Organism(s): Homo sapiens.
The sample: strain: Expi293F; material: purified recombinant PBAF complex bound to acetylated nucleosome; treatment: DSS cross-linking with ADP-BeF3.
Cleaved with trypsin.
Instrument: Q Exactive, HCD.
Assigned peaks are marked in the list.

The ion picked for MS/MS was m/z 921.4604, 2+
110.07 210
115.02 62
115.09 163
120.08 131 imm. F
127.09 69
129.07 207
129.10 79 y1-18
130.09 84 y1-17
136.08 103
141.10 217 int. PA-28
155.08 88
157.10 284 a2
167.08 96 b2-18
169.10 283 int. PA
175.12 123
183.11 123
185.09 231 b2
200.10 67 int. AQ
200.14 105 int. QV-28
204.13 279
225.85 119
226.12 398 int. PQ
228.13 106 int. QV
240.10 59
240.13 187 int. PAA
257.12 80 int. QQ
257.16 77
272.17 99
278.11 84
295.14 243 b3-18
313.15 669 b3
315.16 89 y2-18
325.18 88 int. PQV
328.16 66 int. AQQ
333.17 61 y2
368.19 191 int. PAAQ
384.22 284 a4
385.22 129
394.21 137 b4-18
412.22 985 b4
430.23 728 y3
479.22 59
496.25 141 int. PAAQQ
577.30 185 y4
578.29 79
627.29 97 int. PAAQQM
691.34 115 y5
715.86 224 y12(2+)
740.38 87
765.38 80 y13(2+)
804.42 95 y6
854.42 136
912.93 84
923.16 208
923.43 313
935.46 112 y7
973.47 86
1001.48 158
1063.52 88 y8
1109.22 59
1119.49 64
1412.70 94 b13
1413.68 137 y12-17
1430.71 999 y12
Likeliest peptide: SPQVPAAQQMLNFPE[+57.0215]K (confidence 60%); alternatively SPQVPAAQQMLNFPEK[+57.0215] (confidence 15%)